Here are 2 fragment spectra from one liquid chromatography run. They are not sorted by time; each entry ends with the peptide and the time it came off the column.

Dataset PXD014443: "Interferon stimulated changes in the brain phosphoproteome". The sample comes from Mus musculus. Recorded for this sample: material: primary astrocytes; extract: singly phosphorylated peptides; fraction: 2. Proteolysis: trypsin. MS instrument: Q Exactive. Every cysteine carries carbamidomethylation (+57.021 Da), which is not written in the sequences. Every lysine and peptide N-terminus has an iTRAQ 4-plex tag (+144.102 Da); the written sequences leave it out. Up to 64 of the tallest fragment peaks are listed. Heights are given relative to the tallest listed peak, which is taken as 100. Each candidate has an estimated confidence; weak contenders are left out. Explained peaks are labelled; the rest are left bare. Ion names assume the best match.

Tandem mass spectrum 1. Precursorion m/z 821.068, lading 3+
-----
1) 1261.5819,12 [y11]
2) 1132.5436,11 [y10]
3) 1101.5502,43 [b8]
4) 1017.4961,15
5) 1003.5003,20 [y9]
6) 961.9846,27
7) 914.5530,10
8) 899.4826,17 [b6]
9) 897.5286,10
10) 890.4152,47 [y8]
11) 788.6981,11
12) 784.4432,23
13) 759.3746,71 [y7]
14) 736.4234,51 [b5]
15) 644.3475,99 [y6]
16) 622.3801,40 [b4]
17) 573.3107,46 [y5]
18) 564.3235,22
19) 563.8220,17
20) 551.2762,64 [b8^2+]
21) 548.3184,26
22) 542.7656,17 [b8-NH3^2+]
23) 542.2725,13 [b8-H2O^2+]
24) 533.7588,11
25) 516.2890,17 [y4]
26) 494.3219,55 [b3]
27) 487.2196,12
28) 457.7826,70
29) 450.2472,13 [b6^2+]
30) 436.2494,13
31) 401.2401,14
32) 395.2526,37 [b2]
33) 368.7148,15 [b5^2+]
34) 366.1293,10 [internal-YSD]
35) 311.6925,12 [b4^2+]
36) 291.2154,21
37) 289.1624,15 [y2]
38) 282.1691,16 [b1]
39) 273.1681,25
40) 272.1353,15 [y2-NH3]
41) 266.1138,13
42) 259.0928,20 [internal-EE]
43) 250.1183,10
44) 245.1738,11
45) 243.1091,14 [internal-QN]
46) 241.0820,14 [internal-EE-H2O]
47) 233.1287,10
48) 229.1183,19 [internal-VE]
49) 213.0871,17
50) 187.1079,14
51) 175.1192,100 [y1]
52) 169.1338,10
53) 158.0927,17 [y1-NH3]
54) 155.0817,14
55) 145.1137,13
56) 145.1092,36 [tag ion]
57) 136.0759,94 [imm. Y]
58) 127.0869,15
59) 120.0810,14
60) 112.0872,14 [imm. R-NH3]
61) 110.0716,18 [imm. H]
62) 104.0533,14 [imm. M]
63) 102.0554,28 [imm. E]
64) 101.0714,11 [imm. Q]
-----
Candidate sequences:
1) HLVQNYSDVEELMDAGNINR - secure
RT: 130.5 min

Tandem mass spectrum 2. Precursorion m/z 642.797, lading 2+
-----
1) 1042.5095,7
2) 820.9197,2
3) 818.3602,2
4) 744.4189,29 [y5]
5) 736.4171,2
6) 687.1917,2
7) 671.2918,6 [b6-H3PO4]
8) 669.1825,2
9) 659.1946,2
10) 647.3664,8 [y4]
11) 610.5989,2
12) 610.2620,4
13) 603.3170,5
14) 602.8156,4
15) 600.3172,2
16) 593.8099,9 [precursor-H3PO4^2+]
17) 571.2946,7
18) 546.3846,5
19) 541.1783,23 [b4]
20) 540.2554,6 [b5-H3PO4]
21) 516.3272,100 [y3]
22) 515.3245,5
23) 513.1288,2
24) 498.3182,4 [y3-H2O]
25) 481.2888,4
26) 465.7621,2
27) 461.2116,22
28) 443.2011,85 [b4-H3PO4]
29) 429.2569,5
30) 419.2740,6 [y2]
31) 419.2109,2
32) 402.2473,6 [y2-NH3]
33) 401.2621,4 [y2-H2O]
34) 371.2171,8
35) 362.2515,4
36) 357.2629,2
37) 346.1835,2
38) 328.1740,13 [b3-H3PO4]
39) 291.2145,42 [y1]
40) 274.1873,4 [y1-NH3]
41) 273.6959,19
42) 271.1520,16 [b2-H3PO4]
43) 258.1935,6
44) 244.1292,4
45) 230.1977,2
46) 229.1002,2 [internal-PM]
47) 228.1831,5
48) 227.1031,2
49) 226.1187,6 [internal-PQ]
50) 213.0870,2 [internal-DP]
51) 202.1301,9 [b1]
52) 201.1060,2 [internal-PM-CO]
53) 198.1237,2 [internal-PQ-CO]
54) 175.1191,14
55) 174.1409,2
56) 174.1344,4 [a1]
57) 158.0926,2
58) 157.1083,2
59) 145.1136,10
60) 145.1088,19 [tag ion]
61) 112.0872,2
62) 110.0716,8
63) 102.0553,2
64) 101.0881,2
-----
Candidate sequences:
1) GS(ph)GDPMPQK - secure
RT: 56.6 min